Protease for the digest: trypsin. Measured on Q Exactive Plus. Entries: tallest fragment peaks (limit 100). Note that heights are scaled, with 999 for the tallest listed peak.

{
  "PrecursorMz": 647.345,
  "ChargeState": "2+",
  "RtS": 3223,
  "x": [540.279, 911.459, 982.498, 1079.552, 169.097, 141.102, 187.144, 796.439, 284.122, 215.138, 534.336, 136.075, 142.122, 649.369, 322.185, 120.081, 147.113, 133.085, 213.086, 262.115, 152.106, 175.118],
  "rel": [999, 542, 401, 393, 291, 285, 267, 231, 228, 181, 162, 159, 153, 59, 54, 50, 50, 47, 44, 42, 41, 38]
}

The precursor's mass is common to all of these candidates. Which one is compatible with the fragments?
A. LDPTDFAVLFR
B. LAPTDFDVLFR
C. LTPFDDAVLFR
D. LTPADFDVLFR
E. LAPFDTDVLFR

Choose D, LTPADFDVLFR. Ion matches (b and y): 3 for A, 6 for B, 7 for C, 10 for D and 4 for E.

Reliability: 99%
Peaks accounted for: y1 (175.118), y2 (322.185), y4 (534.336), y5 (649.369), y6 (796.439), y7 (911.459), y8 (982.498), y9 (1079.552), y9^2+ (540.279), b2 (215.138), a2 (187.144), int(PA-CO) (141.102), int(PA) (169.097), int(PAD) (284.122), imm(F) (120.081)